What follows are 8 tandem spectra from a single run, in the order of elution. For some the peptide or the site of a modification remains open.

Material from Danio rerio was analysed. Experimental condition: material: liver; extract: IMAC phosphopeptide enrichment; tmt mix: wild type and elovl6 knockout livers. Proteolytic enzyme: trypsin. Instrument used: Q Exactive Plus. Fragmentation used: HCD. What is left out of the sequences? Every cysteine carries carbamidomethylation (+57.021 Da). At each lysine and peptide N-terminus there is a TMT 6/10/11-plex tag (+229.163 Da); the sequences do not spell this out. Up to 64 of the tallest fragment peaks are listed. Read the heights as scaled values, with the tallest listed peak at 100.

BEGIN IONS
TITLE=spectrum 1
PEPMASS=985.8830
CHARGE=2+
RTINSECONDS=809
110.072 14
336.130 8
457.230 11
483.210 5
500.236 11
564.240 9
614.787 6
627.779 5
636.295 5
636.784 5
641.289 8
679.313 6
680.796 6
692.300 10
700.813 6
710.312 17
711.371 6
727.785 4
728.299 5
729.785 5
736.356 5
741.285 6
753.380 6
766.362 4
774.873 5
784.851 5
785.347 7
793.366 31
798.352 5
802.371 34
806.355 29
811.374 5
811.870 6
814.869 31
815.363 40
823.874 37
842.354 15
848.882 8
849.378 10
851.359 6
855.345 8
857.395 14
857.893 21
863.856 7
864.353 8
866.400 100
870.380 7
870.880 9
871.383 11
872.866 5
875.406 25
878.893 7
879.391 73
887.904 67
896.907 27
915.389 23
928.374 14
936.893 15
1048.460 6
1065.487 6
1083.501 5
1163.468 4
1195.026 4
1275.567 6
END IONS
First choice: none found

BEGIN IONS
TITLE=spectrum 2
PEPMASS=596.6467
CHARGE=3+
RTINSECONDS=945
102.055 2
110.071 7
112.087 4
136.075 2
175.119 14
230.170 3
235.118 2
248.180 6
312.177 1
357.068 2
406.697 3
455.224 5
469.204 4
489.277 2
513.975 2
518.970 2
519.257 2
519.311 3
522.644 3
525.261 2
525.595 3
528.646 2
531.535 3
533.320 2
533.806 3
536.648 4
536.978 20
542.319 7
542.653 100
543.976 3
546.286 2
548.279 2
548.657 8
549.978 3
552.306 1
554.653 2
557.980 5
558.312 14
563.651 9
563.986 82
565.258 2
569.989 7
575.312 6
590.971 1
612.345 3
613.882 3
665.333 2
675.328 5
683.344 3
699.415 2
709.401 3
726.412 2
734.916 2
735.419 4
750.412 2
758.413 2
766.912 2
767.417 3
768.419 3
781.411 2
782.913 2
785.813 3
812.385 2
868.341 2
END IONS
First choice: not identified

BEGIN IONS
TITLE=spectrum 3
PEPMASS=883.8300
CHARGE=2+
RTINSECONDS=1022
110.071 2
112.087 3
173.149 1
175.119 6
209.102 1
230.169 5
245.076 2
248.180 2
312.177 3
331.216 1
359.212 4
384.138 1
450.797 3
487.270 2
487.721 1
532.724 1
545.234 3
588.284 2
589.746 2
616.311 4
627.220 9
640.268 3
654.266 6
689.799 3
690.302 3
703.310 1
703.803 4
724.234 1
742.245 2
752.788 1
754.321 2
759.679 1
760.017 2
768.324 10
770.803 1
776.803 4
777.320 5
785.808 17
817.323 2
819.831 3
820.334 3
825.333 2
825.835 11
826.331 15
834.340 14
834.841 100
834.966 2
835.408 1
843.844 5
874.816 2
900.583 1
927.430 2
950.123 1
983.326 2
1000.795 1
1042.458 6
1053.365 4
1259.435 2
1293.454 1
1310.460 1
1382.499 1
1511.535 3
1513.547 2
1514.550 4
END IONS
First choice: no confident match

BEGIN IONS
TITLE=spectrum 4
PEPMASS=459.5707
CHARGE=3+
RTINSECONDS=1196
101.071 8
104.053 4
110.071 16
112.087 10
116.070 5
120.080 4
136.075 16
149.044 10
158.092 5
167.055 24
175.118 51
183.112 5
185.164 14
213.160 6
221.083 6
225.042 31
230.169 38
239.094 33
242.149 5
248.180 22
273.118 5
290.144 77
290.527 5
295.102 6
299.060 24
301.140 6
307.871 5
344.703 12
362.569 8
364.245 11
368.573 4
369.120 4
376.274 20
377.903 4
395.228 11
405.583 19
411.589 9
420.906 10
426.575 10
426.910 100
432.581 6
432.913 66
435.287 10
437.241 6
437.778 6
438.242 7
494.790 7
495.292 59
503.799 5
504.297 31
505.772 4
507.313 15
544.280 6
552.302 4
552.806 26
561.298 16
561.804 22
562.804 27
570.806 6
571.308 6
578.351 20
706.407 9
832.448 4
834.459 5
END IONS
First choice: AKS(+79.97)FDDR 80%
Ions assigned: immonium R-NH3 (112.087), immonium F (120.080), y1-NH3 (158.092), y1 (175.118), intact tag (230.169), y2-NH3 (273.118), y2 (290.144), b3-H3PO4 2+ (364.245), prec-H3PO4 3+ (426.910), b4-H3PO4 2+ (437.778), b5-H3PO4 2+ (495.292), b5 2+ (544.280), b6-H3PO4 2+ (552.806)

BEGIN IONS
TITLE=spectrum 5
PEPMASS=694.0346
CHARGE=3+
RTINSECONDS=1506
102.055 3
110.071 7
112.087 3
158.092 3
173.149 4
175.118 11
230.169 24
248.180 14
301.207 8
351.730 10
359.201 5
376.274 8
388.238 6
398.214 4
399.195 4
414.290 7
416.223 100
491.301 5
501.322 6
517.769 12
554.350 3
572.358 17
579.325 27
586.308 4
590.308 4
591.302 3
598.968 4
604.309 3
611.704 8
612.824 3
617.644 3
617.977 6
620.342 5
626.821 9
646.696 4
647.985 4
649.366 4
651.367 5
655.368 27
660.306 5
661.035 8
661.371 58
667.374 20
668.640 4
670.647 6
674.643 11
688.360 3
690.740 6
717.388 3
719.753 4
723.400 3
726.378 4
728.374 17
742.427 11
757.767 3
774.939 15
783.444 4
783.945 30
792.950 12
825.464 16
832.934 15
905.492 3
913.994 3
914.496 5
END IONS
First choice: ALSAPSS(+79.97)PTKADPSGR 65% / ALSAPS(+79.97)SPTKADPSGR 20%
Protein match: Mitochondrial dynamics protein MID51 (mief1, A4IG61)
Taxon: Danio rerio
Ions assigned, taking the likeliest candidate: immonium R-NH3 (112.087), y1-NH3 (158.092), y1 (175.118), intact tag (230.169), b1 (301.207), y4-H2O (398.214), y4-NH3 (399.195), b2 (414.290), y4 (416.223), b3 (501.322), b4-H2O (554.350), b4 (572.358), y9 2+ (579.325), prec-H3PO4 3+ (661.371), prec-NH3 3+ (688.360), internal-PTKAD (742.427), b12-H3PO4 2+ (783.945), b7-H3PO4 (825.464), b12 2+ (832.934)

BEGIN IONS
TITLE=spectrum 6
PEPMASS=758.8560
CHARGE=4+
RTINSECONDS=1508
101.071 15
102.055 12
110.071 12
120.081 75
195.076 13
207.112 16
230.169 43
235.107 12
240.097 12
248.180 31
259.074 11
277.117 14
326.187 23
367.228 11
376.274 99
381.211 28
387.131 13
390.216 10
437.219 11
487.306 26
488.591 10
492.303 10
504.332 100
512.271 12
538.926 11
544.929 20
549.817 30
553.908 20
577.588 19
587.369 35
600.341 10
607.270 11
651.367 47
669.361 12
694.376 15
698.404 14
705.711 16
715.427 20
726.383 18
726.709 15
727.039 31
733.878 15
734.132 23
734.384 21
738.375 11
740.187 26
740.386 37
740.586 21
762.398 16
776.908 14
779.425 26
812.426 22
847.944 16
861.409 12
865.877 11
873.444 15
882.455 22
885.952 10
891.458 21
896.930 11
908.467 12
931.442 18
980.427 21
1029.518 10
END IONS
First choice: unknown

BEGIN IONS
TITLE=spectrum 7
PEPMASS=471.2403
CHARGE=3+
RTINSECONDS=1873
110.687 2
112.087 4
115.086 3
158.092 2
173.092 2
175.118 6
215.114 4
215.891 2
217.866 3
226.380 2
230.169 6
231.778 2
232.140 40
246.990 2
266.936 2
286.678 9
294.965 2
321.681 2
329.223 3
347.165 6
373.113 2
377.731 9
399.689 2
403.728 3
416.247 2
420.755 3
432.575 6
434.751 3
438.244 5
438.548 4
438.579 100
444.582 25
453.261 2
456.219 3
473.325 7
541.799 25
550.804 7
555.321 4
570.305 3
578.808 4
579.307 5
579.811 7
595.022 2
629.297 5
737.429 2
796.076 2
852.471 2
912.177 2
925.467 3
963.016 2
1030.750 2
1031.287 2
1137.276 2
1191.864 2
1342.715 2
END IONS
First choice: WRLS(+79.97)NVDGR 99%
Chemical formula: C55[13C]4H96N18[15N]O19P
Calculated monoisotopic mass: 1410.6972 Da
Share of listed intensity explained: 63%
Bonds covered: 5 of 8
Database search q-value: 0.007
Protein match: Terpene cyclase/mutase family member (lss, A4FVM4)
Taxon: Danio rerio
Order not fixed by the main ion series: L3-V6
Ions assigned: immonium R-NH3 (112.087), y1-NH3 (158.092), y1 (175.118), y2-NH3 (215.114), intact tag (230.169), y2 (232.140), b2 2+ (286.678), y3 (347.165), b4-H3PO4 2+ (377.731), b1 (416.247), b5-H3PO4 2+ (434.751), prec-H3PO4 3+ (438.579), b7-H3PO4 2+ (541.799), b2-NH3 (555.321), b8-H3PO4 2+ (570.305), y6-H3PO4 (629.297)

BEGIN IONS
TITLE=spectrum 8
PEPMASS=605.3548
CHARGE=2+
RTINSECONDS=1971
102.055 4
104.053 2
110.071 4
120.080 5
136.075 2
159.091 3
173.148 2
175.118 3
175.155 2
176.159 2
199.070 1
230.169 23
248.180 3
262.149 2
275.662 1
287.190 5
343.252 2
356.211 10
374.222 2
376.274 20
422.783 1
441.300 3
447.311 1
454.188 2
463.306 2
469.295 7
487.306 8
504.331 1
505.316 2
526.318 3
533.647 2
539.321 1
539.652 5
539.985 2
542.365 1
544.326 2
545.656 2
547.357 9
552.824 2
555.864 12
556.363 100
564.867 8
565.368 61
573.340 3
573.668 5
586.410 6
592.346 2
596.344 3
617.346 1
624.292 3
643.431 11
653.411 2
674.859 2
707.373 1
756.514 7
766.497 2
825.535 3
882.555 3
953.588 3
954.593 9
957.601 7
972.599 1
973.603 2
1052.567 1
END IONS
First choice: GS(+79.97)IGPLK 75%
Ions assigned: intact tag (230.169), b1 (287.190), b2-H3PO4 (356.211), y1 (376.274), b2 (454.188), b3-H3PO4 (469.295), b4-H3PO4 (526.318), prec-H3PO4 2+ (556.363), y3 (586.410), prec-H2O 2+ (596.344), b4 (624.292), y4 (643.431), y5 (756.514), y6-H3PO4 (825.535)